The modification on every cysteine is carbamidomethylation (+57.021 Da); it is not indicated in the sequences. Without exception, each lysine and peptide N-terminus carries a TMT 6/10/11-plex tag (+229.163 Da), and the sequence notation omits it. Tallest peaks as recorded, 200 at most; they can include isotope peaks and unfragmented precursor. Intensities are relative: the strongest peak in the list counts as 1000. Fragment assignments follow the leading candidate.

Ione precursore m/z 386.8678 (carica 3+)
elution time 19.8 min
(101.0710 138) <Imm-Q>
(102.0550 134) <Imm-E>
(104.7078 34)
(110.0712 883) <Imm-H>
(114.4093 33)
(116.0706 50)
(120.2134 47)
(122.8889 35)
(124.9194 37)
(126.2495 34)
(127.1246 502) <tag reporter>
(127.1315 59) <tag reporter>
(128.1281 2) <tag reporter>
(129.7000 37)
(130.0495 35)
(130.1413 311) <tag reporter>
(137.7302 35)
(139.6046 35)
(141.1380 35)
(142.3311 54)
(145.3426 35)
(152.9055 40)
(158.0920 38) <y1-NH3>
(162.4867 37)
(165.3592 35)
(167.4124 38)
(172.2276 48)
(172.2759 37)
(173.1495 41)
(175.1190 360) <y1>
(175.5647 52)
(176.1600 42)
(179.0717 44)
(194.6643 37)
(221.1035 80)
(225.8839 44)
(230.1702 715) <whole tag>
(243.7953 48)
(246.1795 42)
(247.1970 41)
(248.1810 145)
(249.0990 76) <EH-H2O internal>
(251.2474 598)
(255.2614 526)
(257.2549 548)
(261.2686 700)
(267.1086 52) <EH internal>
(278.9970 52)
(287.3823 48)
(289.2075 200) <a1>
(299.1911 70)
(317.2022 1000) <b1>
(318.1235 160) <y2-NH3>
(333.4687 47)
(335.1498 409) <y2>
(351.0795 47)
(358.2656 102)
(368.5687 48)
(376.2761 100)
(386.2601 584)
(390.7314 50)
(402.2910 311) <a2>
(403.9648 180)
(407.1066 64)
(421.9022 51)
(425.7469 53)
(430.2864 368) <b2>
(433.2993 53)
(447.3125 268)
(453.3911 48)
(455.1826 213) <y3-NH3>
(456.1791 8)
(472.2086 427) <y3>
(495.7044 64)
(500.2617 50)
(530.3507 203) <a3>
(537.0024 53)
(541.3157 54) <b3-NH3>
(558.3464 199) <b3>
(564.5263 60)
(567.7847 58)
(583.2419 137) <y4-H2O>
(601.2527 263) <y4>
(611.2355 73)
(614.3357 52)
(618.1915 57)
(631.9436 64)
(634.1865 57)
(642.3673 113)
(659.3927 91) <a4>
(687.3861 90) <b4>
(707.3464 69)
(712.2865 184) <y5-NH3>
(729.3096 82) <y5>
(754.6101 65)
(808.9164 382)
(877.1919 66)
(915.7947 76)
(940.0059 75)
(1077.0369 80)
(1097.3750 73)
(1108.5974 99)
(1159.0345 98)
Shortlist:
* SLQEHCR - almost certain
Modifications: only the fixed ones; Molecular formula: C44[13C]4H80N15[15N]O15S; Monoisotopic mass: 1157.5814 Da; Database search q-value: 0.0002; Neutral mass: 1157.582 Da

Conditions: The origin of the sample is Mytilus galloprovincialis. The sample: run type: fraction series; material: gills; mixed conditions: control, solvent control (acetone) and TDCPP 10 µg/L at 7 and 28 days; extract: high pH reversed-phase peptide fraction; fraction: fraction 6. Peptides were produced with trypsin as the protease. Instrument used: LTQ Orbitrap Elite.